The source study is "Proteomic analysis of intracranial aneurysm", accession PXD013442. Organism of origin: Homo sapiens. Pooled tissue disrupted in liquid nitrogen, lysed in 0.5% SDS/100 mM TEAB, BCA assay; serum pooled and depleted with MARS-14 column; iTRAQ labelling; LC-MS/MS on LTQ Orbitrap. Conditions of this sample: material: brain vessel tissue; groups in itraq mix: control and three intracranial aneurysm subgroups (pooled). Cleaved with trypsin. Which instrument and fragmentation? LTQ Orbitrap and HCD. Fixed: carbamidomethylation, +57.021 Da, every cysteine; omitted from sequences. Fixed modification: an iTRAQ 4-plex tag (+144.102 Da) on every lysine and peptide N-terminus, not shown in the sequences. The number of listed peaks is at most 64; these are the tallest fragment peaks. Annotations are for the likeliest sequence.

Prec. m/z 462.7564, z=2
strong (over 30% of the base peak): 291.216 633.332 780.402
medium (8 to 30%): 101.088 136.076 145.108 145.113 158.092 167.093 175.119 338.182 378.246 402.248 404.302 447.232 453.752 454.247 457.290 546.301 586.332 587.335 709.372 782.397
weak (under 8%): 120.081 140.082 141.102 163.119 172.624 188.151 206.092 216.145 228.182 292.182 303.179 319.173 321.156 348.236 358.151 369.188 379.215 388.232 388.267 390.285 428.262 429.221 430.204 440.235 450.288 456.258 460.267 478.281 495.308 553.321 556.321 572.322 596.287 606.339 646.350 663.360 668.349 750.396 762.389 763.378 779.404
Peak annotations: 633.33 (y6), 175.12 (y1), 158.09 (y1-NH3), 546.30 (y5), 447.23 (y4), 453.75 (p-H2O^2), 454.25 (p-NH3^2), 450.29 (a3), 430.20 (y4-NH3), 460.27 (b3-H2O), 606.34 (b4), 478.28 (b3), 120.08 (imm(F)), 292.18 (b1), 429.22 (y4-H2O), 319.17 (y3), 750.40 (b6), 379.22 (b2), 663.36 (b5)
Putative IDs: {"FSVQGSR": 0.99}
Formula: C37[13C]3H65N12[15N]O12; Theoretical neutral mass: 923.4947 Da; Precursor mass error: +3.9 ppm; Bonds covered: 6 of 6; Source protein: Amine oxidase [copper-containing] 3 (AOC3, Q16853); Residues: 323-329; Precursor neutral mass: 923.498 Da